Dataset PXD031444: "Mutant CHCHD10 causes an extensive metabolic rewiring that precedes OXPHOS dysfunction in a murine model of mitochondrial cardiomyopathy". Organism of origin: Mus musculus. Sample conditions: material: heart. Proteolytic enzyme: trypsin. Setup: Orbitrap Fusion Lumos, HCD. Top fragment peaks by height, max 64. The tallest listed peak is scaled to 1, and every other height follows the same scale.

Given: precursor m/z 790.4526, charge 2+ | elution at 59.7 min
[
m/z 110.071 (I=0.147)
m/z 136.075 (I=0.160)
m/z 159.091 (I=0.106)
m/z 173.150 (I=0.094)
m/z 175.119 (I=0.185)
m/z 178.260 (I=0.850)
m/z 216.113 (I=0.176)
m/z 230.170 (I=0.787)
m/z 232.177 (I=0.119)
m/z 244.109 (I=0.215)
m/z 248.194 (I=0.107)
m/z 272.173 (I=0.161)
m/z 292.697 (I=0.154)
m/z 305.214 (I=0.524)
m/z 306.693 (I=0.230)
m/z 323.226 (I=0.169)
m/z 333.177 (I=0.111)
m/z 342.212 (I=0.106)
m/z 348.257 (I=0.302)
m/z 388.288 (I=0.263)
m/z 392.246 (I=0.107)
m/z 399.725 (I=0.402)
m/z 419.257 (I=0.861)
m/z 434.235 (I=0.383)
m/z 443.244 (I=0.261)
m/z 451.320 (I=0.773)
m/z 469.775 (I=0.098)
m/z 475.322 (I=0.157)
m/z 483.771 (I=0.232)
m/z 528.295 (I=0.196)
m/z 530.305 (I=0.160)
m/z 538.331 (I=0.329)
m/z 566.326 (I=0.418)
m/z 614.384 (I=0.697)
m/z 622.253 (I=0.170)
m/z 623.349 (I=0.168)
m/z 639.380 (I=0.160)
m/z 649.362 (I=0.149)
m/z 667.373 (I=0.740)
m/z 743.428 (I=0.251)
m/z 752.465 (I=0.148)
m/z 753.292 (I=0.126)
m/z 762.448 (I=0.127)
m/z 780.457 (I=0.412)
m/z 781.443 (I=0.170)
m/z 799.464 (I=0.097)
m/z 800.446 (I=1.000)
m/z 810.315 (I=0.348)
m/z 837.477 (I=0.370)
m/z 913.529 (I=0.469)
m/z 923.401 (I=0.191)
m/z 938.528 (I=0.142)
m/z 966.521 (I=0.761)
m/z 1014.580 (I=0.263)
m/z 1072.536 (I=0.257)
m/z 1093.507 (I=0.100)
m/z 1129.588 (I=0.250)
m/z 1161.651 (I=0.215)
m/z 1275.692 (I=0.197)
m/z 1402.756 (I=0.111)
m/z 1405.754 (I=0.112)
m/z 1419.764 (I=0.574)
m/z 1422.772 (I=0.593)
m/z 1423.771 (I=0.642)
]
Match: (tmtpro)-NFTLGEYK(tmtpro)
Chance of being right: 0.99
Modifications: a TMTpro tag on the N-terminus and a TMTpro tag on K8; Bond coverage: 7 of 7; Protein match: Pentatricopeptide repeat-containing protein 2, mitochondrial (Ptcd2, Q8R3K3); Protein positions: 117-124; Measured neutral mass: 1578.891 Da; Stretches of unproven order: none
Identified fragments:
- 136.08: imm. Y
- 305.21: intact tag
- 419.26: b1
- 451.32: y1
- 538.33: a2
- 566.33: b2
- 614.38: y2
- 639.38: a3
- 649.36: b3-H2O
- 667.37: b3
- 743.43: y3
- 752.47: a4
- 762.45: b4-H2O
- 780.46: b4
- 781.44: parent-H2O++
- 800.45: y4
- 837.48: b5
- 913.53: y5
- 938.53: a6
- 966.52: b6
- 1014.58: y6
- 1129.59: b7
- 1161.65: y7